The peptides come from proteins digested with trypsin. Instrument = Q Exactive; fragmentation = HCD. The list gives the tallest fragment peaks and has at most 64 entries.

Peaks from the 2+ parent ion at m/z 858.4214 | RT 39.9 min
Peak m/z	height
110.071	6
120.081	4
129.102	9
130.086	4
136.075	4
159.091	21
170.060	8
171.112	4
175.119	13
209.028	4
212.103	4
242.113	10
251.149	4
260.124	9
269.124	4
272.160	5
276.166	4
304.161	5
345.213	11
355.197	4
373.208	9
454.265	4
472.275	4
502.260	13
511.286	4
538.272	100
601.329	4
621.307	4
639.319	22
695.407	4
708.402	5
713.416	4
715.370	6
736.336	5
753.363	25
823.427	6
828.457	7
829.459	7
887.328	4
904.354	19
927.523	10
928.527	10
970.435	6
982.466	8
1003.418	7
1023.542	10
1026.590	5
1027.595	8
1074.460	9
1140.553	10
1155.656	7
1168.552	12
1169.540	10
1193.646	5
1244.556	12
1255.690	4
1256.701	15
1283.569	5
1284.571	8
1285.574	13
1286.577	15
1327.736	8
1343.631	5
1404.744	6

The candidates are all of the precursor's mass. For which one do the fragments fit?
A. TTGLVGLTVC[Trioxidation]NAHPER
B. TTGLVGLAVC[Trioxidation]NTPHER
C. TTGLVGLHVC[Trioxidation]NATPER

B fits best. Matched b and y ions per candidate: 9 for A, 14 for B and 9 for C.

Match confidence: 90%
Fragment ions:
175.119,y1
304.161,y2
538.272,y4
639.319,y5
753.363,y6
904.354,y7
1003.418,y8
1074.460,y9
1244.556,y11
1343.631,y12
260.124,b3
373.208,b4
472.275,b5
713.416,b8
621.307,y5-18
736.336,y6-17
887.328,y7-17
1169.540,y10-18
242.113,b3-18
355.197,b4-18
454.265,b5-18
511.286,b6-18
695.407,b8-18
345.213,a4
171.112,internal-GL
272.160,internal-TGL
110.071,Imm-H